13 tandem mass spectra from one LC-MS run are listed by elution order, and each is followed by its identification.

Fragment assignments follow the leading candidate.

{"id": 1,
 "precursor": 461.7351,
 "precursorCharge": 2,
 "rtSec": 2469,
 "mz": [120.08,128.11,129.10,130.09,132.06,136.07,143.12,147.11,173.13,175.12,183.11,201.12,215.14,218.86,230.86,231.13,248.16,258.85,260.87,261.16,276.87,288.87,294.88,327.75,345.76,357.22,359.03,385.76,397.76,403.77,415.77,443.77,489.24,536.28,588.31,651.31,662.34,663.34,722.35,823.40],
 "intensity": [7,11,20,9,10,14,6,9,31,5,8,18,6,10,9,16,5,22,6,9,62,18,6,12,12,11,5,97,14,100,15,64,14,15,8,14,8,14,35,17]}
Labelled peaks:
147.11	y1
261.16	y2
536.28	y4
651.31	y5
722.35	y6
823.40	y7
201.12	b2
129.10	y1-H2O
130.09	y1-NH3
183.11	b2-H2O
173.13	a2
120.08	immonium F
Shortlist:
1) VTADFQNK 99%
Modified residues: none | Error: +0.1 ppm | Bonds covered: 6 of 7 | Residues the ladder does not order: F5-Q6

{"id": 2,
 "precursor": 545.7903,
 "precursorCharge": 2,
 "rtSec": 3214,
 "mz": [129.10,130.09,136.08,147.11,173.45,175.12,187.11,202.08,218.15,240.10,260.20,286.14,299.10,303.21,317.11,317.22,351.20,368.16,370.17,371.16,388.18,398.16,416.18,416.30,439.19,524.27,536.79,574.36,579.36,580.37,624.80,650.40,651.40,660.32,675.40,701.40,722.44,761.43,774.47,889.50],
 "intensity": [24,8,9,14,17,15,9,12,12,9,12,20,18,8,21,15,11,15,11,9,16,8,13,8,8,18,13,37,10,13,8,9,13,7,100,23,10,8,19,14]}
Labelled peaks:
147.11	y1
218.15	y2
317.22	y3
574.36	y6
675.40	y7
774.47	y8
889.50	y9
202.08	b3
317.11	b4
416.18	b5
129.10	y1-H2O
130.09	y1-NH3
299.10	b4-H2O
398.16	b5-H2O
388.18	a5
536.79	precursor-H2O++
Shortlist:
1) GGSDVTGSIVAK 99%
Modified residues: none | Error: -0.5 ppm | Bonds covered: 7 of 11 | Residues the ladder does not order: G1-S3, G7-I9

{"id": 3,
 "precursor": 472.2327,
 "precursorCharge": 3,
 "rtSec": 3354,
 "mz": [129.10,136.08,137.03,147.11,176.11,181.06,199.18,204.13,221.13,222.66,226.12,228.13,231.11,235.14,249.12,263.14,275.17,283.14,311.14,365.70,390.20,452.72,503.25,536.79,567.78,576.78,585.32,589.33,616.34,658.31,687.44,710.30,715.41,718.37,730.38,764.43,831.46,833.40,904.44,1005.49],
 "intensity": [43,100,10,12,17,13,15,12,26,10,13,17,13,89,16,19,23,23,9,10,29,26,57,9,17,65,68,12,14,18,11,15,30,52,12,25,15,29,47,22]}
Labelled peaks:
147.11	y1
204.13	y2
275.17	y3
390.20	y4
589.33	y6
718.37	y7
833.40	y8
904.44	y9
452.72	y9++
1005.49	y10
503.25	y10++
576.78	y11++
658.31	y12++
263.14	b2
129.10	y1-H2O
567.78	y11-H2O++
235.14	a2
221.13	int. FT-CO
231.11	int. FT-H2O
249.12	int. FT
283.14	int. YF-CO
311.14	int. YF
136.08	immonium Y
Shortlist:
1) VYFTADEAKDAGK 99%
Modified residues: none | Error: -0.9 ppm | Bonds covered: 11 of 12 | Residues the ladder does not order: A8-K9

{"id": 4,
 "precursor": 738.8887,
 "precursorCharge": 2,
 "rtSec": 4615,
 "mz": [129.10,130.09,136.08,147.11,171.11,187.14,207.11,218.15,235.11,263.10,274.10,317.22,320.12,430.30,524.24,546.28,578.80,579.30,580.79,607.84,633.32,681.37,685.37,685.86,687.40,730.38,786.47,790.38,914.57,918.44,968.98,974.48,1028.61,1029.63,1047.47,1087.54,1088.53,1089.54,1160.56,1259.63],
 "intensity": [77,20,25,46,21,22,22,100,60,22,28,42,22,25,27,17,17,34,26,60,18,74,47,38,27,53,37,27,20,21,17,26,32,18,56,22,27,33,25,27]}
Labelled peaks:
147.11	y1
218.15	y2
317.22	y3
430.30	y4
687.40	y6
786.47	y7
914.57	y8
1028.61	y9
607.84	y11++
681.37	y12++
263.10	b2
320.12	b3
790.38	b7
1047.47	b9
524.24	b9++
1160.56	b10
580.79	b10++
1259.63	b11
129.10	y1-H2O
130.09	y1-NH3
235.11	a2
730.38	precursor-NH3++
171.11	int. VA
Shortlist:
1) DFGENKVQEIVAK 99%
Modified residues: none | Error: +0.6 ppm | Bonds covered: 11 of 12 | Residues the ladder does not order: Q8-E9

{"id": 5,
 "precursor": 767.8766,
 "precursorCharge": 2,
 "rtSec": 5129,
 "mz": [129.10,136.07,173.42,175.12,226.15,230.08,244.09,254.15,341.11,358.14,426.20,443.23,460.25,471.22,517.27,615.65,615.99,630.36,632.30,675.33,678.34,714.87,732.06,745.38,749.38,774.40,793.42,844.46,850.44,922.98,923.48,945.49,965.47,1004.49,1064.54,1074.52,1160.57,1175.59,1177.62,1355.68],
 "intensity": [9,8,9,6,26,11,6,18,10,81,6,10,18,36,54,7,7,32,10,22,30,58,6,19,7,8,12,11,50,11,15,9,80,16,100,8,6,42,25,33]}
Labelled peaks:
175.12	y1
460.25	y4
517.27	y5
630.36	y6
793.42	y7
850.44	y8
965.47	y9
1064.54	y10
1177.62	y11
230.08	b2
358.14	b3
471.22	b4
443.23	y4-NH3
341.11	b3-NH3
244.09	int. DQ
136.07	immonium Y
Shortlist:
1) NDQIVDGYLGPSTR 99%
Modified residues: none | Error: -2.4 ppm | Bonds covered: 10 of 13 | Residues the ladder does not order: N1-D2, P11-T13

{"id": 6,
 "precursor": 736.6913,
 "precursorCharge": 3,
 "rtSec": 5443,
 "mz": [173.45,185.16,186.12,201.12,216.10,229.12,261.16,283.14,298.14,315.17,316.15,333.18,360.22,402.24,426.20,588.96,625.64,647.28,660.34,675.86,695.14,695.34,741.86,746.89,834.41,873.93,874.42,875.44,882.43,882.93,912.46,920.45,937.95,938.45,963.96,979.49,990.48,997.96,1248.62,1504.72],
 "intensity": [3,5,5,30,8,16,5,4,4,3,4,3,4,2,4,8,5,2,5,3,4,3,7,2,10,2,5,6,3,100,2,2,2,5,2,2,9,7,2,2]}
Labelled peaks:
261.16	y3
360.22	y4
1248.62	y11
660.34	y12++
741.86	y13++
834.41	y15++
882.93	y16++
990.48	y18++
229.12	b2
316.15	b3
186.12	y2-H2O
873.93	y16-H2O++
874.42	y16-NH3++
937.95	y17-H2O++
938.45	y17-NH3++
298.14	b3-H2O
426.20	b4-H2O
201.12	a2
216.10	int. SQ
283.14	int. QPG
Shortlist:
1) DLSQPGQYAC[+58.0055]EERVTIVGGK 90%

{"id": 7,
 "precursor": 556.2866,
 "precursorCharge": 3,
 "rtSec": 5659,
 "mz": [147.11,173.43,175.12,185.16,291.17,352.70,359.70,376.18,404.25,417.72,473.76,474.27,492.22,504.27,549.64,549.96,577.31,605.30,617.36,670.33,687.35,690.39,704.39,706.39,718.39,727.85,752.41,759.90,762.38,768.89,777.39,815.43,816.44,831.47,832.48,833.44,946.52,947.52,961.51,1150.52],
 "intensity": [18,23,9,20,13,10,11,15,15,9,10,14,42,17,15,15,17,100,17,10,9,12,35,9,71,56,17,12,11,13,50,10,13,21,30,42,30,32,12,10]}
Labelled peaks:
147.11	y1
291.17	y3
404.25	y4
670.33	y11++
727.85	y12++
777.39	y13++
1150.52	b9
185.16	a2
Shortlist:
1) IVDRLYDC[+58.0055]NILGSK 90%

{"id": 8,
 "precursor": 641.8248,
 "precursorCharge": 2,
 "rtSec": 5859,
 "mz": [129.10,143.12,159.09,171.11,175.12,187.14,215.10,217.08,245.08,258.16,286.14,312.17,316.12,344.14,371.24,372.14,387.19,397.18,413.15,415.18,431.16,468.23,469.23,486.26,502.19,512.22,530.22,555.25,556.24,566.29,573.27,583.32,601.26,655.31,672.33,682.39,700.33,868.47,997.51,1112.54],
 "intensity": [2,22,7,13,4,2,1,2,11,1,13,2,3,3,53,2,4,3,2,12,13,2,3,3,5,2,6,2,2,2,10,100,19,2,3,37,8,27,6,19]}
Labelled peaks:
175.12	y1
371.24	y3
486.26	y4
583.32	y5
682.39	y6
868.47	y7
997.51	y8
1112.54	y9
171.11	b2
286.14	b3
415.18	b4
601.26	b5
700.33	b6
566.29	y5-NH3
143.12	a2
387.19	a4
573.27	a5
672.33	a6
215.10	int. VD
217.08	int. DE-CO
245.08	int. DE
344.14	int. VDE
413.15	int. DEW-H2O
431.16	int. DEW
530.22	int. VDEW
159.09	immonium W
Shortlist:
1) AVDEWVPDPVR 99%
Modified residues: none | Error: -0.2 ppm | Bonds covered: 8 of 10 | Residues the ladder does not order: A1-V2, P9-V10

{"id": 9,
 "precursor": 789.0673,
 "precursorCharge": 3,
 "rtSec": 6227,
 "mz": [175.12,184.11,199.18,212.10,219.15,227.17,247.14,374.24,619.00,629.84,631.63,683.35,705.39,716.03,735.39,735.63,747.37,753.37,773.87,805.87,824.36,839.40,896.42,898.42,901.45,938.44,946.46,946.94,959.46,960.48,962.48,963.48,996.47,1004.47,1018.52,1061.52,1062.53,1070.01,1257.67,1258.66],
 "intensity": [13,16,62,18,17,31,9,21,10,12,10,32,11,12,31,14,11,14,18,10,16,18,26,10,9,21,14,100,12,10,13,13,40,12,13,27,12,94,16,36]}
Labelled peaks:
773.87	y13++
839.40	y14++
896.42	y15++
946.94	y16++
996.47	y17++
1070.01	y18++
227.17	b2
374.24	b3
938.44	y16-NH3++
199.18	a2
219.15	int. FV-CO
247.14	int. FV
Shortlist:
1) LIFVTNMDDDHASYRELVVK 90%
Modified residues: none | Error: +0.7 ppm | Bonds covered: 6 of 19 | Residues the ladder does not order: D8-K20

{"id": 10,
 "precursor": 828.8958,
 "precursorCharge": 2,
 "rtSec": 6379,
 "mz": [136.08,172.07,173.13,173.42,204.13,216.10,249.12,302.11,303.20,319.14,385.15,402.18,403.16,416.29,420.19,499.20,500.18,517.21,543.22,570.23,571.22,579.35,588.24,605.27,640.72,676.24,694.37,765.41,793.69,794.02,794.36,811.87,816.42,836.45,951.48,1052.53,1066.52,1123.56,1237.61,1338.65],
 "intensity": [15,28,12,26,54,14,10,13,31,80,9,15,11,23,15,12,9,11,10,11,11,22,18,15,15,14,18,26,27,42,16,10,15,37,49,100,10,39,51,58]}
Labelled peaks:
204.13	y2
303.20	y3
416.29	y4
579.35	y5
694.37	y6
765.41	y7
836.45	y8
951.48	y9
1052.53	y10
1123.56	y11
1237.61	y12
1338.65	y13
172.07	b2
319.14	b3
420.19	b4
605.27	b6
302.11	b3-NH3
402.18	b4-H2O
403.16	b4-NH3
588.24	b6-NH3
216.10	int. TN
249.12	int. FT
136.08	immonium Y
Shortlist:
1) NGFTNATDAADYLVGK 99%
Modified residues: none | Error: -1.2 ppm | Bonds covered: 13 of 15 | Residues the ladder does not order: N1-G2, G15-K16

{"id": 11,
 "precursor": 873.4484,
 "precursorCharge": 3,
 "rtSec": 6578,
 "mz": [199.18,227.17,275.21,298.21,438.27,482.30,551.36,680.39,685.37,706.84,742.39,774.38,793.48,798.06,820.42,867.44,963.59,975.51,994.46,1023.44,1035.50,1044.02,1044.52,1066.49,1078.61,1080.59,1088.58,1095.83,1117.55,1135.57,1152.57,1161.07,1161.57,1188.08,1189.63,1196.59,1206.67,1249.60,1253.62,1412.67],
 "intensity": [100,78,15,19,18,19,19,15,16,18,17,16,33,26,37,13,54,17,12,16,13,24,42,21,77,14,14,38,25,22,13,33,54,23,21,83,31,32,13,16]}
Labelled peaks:
275.21	y2
438.27	y3
551.36	y4
680.39	y5
793.48	y6
963.59	y8
482.30	y8++
1078.61	y9
1206.67	y10
685.37	y11++
742.39	y12++
1044.02	y18++
1117.55	y19++
1161.07	y20++
774.38	y20+++
1196.59	y21++
798.06	y21+++
227.17	b2
298.21	b3
1135.57	b11
1249.60	b12
1412.67	b13
706.84	b13++
1035.50	y18-NH3++
1152.57	y20-NH3++
1188.08	y21-NH3++
199.18	a2
867.44	precursor-H2O+++
1044.52	y18++ 13C
1161.57	y20++ 13C
Shortlist:
1) LLASFGKDTSDNYQDGLLELYKK 99%
Modified residues: none | Error: -1.6 ppm | Bonds covered: 14 of 22 | Residues the ladder does not order: G6-D11, G16-L17

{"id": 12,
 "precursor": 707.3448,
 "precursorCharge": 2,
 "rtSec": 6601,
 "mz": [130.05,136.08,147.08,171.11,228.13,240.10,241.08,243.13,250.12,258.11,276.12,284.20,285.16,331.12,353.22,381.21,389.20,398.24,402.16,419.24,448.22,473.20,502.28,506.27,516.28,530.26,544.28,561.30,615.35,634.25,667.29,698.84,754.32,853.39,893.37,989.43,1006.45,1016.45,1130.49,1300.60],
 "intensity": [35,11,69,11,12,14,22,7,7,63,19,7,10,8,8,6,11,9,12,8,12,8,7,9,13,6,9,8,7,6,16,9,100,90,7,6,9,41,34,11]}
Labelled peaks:
419.24	y3
506.27	y4
667.29	y5
754.32	y6
853.39	y7
1016.45	y8
1130.49	y9
1300.60	y11
171.11	b2
284.20	b3
398.24	b4
561.30	b5
381.21	b4-NH3
698.84	precursor-NH3++
228.13	int. LN
285.16	int. GLN
448.22	int. GLNY
136.08	immonium Y
Shortlist:
1) IGLNYVSC[+58.0055]SPFR 90%
Likely co-fragmented peptide: TDNAASYTSLLEQ, charge 2, m/z 706.83; its peaks: y1 147.08, y2 276.12, b3 331.12, y3 389.20, b4 402.16, b5 473.20

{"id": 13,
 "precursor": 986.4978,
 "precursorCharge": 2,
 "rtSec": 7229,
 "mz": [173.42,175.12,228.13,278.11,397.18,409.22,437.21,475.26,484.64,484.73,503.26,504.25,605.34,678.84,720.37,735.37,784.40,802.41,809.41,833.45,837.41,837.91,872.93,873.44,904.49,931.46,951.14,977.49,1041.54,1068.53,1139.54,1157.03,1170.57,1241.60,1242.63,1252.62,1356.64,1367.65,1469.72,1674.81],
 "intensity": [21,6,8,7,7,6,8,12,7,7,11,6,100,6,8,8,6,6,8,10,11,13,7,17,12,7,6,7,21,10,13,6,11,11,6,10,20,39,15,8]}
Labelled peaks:
175.12	y1
409.22	y3
605.34	y5
720.37	y6
833.45	y7
904.49	y8
1041.54	y9
1170.57	y10
1241.60	y11
1356.64	y12
678.84	y12++
1469.72	y13
735.37	y13++
837.41	y15++
872.93	y16++
228.13	b3
503.26	b6
802.41	b9
931.46	b10
1068.53	b11
1139.54	b12
1252.62	b13
1367.65	b14
784.40	b9-H2O
475.26	a6
977.49	precursor-H2O++
437.21	int. HALD
837.91	y15++ 13C
Shortlist:
1) GGIAGFIDAEHALDPVYAR 99%
Modified residues: none | Error: -2.0 ppm | Bonds covered: 13 of 18 | Residues the ladder does not order: G1-I3, G5-F6, P15-V16, Y17-A18

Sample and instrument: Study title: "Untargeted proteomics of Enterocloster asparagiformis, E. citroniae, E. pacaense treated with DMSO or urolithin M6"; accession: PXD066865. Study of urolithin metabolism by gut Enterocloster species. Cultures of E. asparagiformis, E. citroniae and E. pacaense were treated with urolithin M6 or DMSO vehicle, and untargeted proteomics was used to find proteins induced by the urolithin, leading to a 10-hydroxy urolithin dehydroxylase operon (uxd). The peptides come from proteins digested with trypsin. Instrument of acquisition: Orbitrap Fusion.